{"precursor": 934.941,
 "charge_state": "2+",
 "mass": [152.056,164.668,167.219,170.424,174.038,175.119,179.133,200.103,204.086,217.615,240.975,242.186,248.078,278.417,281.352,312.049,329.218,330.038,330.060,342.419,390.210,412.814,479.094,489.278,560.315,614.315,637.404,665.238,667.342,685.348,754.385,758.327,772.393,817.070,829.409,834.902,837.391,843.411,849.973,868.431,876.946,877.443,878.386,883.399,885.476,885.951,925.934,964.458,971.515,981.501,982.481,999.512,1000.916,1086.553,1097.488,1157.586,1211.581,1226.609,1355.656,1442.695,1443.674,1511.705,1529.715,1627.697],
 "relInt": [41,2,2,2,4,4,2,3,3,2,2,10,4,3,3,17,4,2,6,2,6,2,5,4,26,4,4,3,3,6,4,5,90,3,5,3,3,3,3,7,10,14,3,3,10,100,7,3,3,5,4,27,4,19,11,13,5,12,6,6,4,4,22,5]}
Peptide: LKSSES(ph)ASNIPDAVNTR
How sure: fairly high, 85%
Close rivals: LKSS(ph)ESASNIPDAVNTR - very low, 15%
PTMs: phosphorylation on S6
Theoretical neutral mass: 1867.8677 Da
Share of listed intensity explained: 68%
Cleavages seen: 11 of 16
Neutral mass: 1867.867 Da
Order not fixed by the main ion series: L1-K2, S4-S6, P11-D12, N15-T16
Peak annotations (first sequence): 175.12 = y1, 390.21 = y3, 489.28 = y4, 560.32 = y5, 772.39 = y7, 885.48 = y8, 999.51 = y9, 1086.55 = y10, 1157.59 = y11, 1627.70 = y15, 242.19 = b2, 329.22 = b3, 1097.49 = b10, 754.39 = y7-H2O, 981.50 = y9-H2O, 1226.61 = y12-H3PO4, 1355.66 = y13-H3PO4, 1442.70 = y14-H3PO4, 1529.72 = y15-H3PO4, 829.41 = y16-H3PO4^2, 614.32 = b6-H3PO4, 685.35 = b7-H3PO4, 1211.58 = b12-H3PO4, 885.95 = parent-H3PO4^2, 925.93 = parent-H2O^2, 1443.67 = y14-H3PO4+i

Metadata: Species listed for the study: Saccharomyces cerevisiae and Homo sapiens. The sample: extract: phosphopeptides (Fe(III)-IMAC enrichment). Instrument of acquisition: Orbitrap Fusion Lumos.